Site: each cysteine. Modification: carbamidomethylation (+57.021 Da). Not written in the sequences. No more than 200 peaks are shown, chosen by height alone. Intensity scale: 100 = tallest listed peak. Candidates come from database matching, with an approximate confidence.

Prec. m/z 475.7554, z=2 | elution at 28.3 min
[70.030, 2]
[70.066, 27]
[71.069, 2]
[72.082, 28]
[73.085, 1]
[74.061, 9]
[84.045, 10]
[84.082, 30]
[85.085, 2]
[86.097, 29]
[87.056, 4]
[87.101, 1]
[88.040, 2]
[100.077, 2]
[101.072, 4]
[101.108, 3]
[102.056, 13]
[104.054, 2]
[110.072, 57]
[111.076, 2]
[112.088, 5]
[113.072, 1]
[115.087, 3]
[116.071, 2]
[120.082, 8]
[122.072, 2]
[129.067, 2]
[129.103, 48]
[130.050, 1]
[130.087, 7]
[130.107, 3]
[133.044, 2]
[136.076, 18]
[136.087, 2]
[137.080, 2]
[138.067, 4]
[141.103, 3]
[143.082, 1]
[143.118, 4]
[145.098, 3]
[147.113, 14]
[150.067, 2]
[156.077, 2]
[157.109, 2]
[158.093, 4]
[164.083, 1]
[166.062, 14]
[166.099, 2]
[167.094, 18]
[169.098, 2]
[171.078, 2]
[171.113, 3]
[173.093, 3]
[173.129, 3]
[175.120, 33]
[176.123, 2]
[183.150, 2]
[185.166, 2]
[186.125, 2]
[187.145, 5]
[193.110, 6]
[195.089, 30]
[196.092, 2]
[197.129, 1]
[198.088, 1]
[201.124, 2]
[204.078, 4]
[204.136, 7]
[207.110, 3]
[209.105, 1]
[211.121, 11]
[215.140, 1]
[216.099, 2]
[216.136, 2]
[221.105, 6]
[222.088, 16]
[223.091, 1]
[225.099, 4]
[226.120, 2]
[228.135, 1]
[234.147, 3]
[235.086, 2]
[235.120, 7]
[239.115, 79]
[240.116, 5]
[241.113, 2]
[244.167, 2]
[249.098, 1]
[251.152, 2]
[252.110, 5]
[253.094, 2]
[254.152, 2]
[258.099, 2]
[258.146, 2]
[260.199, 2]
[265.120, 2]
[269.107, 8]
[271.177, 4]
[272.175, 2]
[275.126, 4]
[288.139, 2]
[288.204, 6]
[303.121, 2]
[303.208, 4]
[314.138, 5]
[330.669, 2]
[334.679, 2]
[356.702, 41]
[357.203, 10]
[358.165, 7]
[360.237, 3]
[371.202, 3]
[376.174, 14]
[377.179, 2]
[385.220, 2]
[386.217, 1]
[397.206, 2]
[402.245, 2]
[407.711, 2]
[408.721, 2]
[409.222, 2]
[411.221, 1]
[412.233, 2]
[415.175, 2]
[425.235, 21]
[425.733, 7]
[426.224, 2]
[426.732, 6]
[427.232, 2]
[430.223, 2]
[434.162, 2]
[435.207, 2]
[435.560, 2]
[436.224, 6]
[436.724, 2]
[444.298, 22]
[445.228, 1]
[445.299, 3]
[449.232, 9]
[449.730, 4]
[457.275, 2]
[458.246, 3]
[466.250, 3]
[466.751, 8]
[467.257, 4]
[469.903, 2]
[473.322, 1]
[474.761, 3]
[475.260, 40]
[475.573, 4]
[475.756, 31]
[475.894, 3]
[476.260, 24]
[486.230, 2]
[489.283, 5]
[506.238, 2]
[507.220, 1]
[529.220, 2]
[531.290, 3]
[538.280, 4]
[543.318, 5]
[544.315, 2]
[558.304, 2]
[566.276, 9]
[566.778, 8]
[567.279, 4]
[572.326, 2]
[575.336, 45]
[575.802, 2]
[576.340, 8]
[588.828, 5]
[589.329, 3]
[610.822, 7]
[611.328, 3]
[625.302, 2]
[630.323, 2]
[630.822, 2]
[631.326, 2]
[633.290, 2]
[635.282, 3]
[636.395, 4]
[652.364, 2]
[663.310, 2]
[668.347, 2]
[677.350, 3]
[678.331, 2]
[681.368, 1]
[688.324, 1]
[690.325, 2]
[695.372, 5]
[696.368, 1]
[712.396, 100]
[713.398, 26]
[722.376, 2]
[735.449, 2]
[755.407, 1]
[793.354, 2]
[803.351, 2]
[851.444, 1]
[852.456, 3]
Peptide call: THHMGVIR
Reliability: high, 99%
Formula: C40H67N15O10S
Backbone bonds with an ion: 6 of 7
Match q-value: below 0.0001
Taxon: Homo sapiens
Precursor neutral mass: 949.496 Da
Peak labels: 72.08: immonium V | 73.09: immonium V M+1 | 74.06: a_1+ | 86.10: immonium L/I | 87.10: immonium L/I M+1 | 104.05: immonium M | 110.07: immonium H | 111.08: immonium H M+1 | 112.09: immonium R-NH3 | 157.11: y_1-H2O+ | 158.09: y_1-NH3+ | 175.12: y_1+ | 176.12: y_1+ M+1 | 211.12: a_2+ | 221.11: b_2-H2O+ | 239.12: b_2+ | 240.12: b_2+ M+1 | 241.11: int(HM-CO) | 269.11: int(HM) | 271.18: y_2-NH3+ | 275.13: int(HH) | 288.14: int(MGV) | 288.20: y_2+ | 356.70: y_6++ | 357.20: y_6++ M+1 | 358.17: b_3-H2O+ | 376.17: b_3+ | 377.18: b_3+ M+1 | 425.24: y_7++ | 425.73: y_7++ M+1 | 444.30: y_4+ | 445.30: y_4+ M+1 | 466.75: p-H2O++ | 467.26: p-H2O++ M+1 | 475.76: p++ | 476.26: p++ M+1 | 507.22: b_4+ | 558.30: y_5-NH3+ | 575.34: y_5+ | 576.34: y_5+ M+1 | 663.31: b_6+ | 695.37: y_6-NH3+ | 712.40: y_6+ | 713.40: y_6+ M+1

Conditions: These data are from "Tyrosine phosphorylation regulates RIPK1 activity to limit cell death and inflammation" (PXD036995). Source organism: Homo sapiens. The study asks how tyrosine phosphorylation of RIPK1 regulates TNF-induced cell death and inflammation. For the proteomics part, Flag-tagged human RIPK1 was overexpressed in HEK293T cells and immunoprecipitated to identify associated proteins, including candidate kinases, by LC-MS/MS of excised gel bands. The sample: strain: HEK293T; material: cells; genotype: overexpression of Flag-tagged human RIPK1; treatment: anti-Flag pull-down of Flag-RIPK1; extract: anti-Flag immunoprecipitate, in-gel tryptic digest. Protease: trypsin. For these measurements the instrument was Orbitrap Fusion and fragmentation was done by HCD.